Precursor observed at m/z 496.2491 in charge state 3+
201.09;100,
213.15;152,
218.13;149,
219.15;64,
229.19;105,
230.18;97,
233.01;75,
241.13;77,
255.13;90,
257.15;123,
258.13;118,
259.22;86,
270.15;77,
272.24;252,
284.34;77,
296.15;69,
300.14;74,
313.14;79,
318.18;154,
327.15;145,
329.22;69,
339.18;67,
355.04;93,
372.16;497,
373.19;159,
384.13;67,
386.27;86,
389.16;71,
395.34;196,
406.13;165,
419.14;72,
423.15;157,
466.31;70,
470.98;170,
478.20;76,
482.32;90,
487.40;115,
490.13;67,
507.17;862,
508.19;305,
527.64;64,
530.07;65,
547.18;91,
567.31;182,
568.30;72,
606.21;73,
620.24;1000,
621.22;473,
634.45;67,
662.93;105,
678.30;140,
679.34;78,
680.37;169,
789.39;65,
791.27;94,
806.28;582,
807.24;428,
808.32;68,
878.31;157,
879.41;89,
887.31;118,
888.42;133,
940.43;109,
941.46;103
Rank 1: YGPDNPYLTYKR
Confidence: highly likely, 90%
Elemental formula: C69H99N17O20; Mass error: +0.2 ppm; Bond coverage: 6 of 11; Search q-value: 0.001; Protein match: Polyketide synthase PksR (pksR, O31784); Organism: Bacillus subtilis; Observed mass: 1485.725 Da
Assignments:
201.09;100 <?>,
213.15;152 <?>,
218.13;149 <?>,
219.15;64 <?>,
229.19;105 <?>,
230.18;97 <?>,
233.01;75 <?>,
241.13;77 <?>,
255.13;90 <?>,
257.15;123 <?>,
258.13;118 <?>,
259.22;86 <?>,
270.15;77 <?>,
272.24;252 <?>,
284.34;77 <y(4)^2>,
296.15;69 <?>,
300.14;74 <b(3)-18>,
313.14;79 <?>,
318.18;154 <b(3)>,
327.15;145 <?>,
329.22;69 <?>,
339.18;67 <?>,
355.04;93 <?>,
372.16;497 <?>,
373.19;159 <?>,
384.13;67 <?>,
386.27;86 <?>,
389.16;71 <?>,
395.34;196 <b(7)-18^2>,
406.13;165 <?>,
419.14;72 <?>,
423.15;157 <y(10)^3>,
466.31;70 <y(3)>,
470.98;170 <y(7)^2>,
478.20;76 <?>,
482.32;90 <?>,
487.40;115 <?>,
490.13;67 <?>,
507.17;862 <?>,
508.19;305 <?>,
527.64;64 <?>,
530.07;65 <b(5)-17>,
547.18;91 <b(5)>,
567.31;182 <y(4)>,
568.30;72 <y(4) 13C>,
606.21;73 <?>,
620.24;1000 <?>,
621.22;473 <?>,
634.45;67 <?>,
662.93;105 <?>,
678.30;140 <?>,
679.34;78 <?>,
680.37;169 <y(5)>,
789.39;65 <b(7)-18>,
791.27;94 <?>,
806.28;582 <?>,
807.24;428 <?>,
808.32;68 <?>,
878.31;157 <?>,
879.41;89 <?>,
887.31;118 <?>,
888.42;133 <?>,
940.43;109 <y(7)>,
941.46;103 <?>

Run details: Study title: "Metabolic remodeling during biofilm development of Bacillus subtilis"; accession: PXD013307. This sample is of Bacillus subtilis subsp. subtilis NCIB 3610 = ATCC 6051 = DSM 10 origin. Sample conditions: strain: NCIB 3610; material: pellicle biofilm cells; time: 28 h. Digested with trypsin. Fragmentation was carried out by HCD. Expect fragment mass errors of up to 0.5 m/z.